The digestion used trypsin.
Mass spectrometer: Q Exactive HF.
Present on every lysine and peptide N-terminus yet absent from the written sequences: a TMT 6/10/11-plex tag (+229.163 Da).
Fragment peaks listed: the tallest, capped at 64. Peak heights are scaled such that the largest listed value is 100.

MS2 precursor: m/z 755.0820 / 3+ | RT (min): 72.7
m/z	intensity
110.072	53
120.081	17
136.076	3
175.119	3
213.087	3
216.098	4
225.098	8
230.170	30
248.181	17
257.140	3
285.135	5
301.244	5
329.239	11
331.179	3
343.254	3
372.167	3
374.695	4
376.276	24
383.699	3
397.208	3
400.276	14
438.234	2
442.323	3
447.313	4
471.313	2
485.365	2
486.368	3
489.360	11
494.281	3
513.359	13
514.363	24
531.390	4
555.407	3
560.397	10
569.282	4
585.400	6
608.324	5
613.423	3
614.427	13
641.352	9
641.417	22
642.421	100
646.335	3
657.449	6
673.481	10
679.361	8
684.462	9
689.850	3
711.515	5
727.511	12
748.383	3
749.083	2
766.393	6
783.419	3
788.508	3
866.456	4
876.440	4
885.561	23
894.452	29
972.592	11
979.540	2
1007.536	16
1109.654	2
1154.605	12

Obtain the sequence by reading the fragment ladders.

The precursor is at m/z 755.0820, its charge is 3+, and its neutral mass is 2262.224 Da.

The y-ion series, read from the C-terminus, with a start of 19.018 (water plus a proton):
y1 376.276: +357.258 = K(+229.16)
y2 489.360: +113.084 = L/I
y3 560.397: +71.037 = A
y4 673.481: +113.084 = L/I
y5 788.508: +115.027 = D
y6 885.561: +97.053 = P
y7 972.592: +87.031 = S
y8 1109.654: +137.062 = H
Last y ion to whole peptide (MH+): 1153.58 = an open gap

From the N-terminus, the b series, with one proton (1.007) as its origin:
b? 608.324: +607.317 = an open gap
b? 679.361: +71.037 = A
b? 766.393: +87.032 = S
b? 894.452: +128.059 = Q
b? 1007.536: +113.084 = L/I
b? 1154.605: +147.069 = F

Reading, N- to C-terminus: [607.317]ASQLFHSPDLALK (unresolved stretches are given as masses). Leu and Ile weigh the same, so both are written L.

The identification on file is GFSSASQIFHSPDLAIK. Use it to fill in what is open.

607.317 Da is [+229.1629]-GFSS, whose residues add up to 607.317.
The peptide's calculated mass is 2262.241 Da.

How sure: firm, 99%
Matched peaks: 110.072 is imm H | 120.081 is imm F | 230.170 is whole tag | 372.167 is FHS internal | 376.276 is y1 | 397.208 is PDLA internal | 489.360 is y2 | 560.397 is y3 | 608.324 is b4 | 646.335 is b10²⁺ | 673.481 is y4 | 679.361 is b5 | 689.850 is b11²⁺ | 748.383 is b6-H2O | 749.083 is parent-H2O³⁺ | 766.393 is b6 | 788.508 is y5 | 866.456 is a7 | 876.440 is b7-H2O | 885.561 is y6 | 894.452 is b7 | 972.592 is y7 | 979.540 is a8 | 1007.536 is b8 | 1109.654 is y8 | 1154.605 is b9